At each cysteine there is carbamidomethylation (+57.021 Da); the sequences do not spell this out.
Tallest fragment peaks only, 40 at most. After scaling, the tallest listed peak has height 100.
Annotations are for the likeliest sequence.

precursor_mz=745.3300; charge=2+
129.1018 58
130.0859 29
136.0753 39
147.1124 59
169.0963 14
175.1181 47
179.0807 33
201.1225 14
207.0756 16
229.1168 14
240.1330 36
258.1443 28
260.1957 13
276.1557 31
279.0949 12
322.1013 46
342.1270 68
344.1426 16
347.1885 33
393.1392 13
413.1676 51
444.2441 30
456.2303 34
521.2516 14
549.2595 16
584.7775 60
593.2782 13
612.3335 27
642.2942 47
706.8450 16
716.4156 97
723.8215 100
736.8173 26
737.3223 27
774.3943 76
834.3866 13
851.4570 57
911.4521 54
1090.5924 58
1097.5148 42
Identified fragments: [(129.1018, "y1-H2O"), (130.0859, "y1-NH3"), (136.0753, "Imm-Y"), (147.1124, "y1"), (179.0807, "a1"), (207.0756, "b1"), (258.1443, "y2-H2O"), (276.1557, "y2"), (322.1013, "b2"), (347.1885, "y3"), (393.1392, "b3"), (456.2303, "y8^2"), (549.2595, "y10^2"), (584.7775, "y11^2"), (642.2942, "y12^2"), (736.8173, "parent-NH3^2"), (737.3223, "parent-NH3^2+i"), (774.3943, "y7"), (911.4521, "y8"), (1097.5148, "y10")]
Top hit: [Carbamyl]-YDAGEHGLQEAEK - 99%
Modified residues: carbamylation on the N-terminus; Elemental formula: C62H92N18O25; Calculated mass: 1488.6481 Da; Share of listed intensity explained: 52%; From protein: Ubiquitin carboxyl-terminal hydrolase 7 (USP7, Q93009); Neutral mass: 1488.645 Da

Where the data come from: The sample material stems from Homo sapiens. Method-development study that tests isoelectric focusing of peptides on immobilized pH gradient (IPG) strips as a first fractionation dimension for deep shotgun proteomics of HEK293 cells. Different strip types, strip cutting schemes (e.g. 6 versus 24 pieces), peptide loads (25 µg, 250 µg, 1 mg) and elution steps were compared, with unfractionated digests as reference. Conditions of this sample: run type: fraction series; strain: HEK293; material: cells; dose: 1 mg peptide; fraction: 01. The proteins underwent trypsin digestion. Fragmentation was done with HCD.